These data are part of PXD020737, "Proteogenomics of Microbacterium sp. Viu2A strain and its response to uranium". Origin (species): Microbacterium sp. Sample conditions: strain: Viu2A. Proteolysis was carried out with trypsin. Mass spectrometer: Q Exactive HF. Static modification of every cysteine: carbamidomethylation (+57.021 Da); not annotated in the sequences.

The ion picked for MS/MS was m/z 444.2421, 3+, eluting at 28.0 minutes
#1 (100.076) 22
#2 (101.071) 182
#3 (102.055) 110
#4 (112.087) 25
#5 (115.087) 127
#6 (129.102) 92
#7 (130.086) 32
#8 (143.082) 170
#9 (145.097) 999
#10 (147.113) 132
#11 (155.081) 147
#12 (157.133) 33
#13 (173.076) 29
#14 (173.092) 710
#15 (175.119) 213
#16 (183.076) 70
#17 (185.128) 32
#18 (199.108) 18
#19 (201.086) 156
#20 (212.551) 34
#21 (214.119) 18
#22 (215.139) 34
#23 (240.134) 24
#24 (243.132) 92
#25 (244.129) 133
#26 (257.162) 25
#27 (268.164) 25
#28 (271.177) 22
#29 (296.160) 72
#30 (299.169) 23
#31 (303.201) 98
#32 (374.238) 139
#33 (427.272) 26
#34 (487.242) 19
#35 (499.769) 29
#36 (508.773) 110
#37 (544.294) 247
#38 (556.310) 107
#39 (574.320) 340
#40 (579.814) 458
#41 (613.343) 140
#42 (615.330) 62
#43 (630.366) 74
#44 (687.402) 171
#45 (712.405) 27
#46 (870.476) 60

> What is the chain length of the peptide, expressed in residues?
Its length is 13 residues.

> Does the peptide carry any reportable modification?
Modifications to report: none.

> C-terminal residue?
The residue is arginine (R).

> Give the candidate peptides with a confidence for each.
TAAAEGTVGELRR
Probability: 99%

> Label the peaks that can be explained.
{"145.097": "a_2", "173.092": "b_2", "579.814": "y_11(2+)", "544.294": "y_10(2+)", "175.119": "y_1", "143.082": "internal AA", "155.081": "b_2-H2O", "613.343": "y_5-NH3", "244.129": "b_3", "115.087": "internal AA-CO", "102.055": "immonium E", "508.773": "y_9(2+)", "243.132": "internal EL", "630.366": "y_5", "615.330": "y_12(2+)", "870.476": "y_8-NH3", "215.139": "internal EL-CO", "499.769": "y_9-H2O(2+)", "712.405": "y_6-NH3", "427.272": "y_3-NH3", "112.087": "immonium R-NH3", "214.119": "internal AAA"}
Likely interfering peptide: EALEAAGVK/2 at m/z 444.25, with y_1 147.113, b_2 201.086, y_3 303.201, y_4 374.238, y_6 574.320, y_7 687.402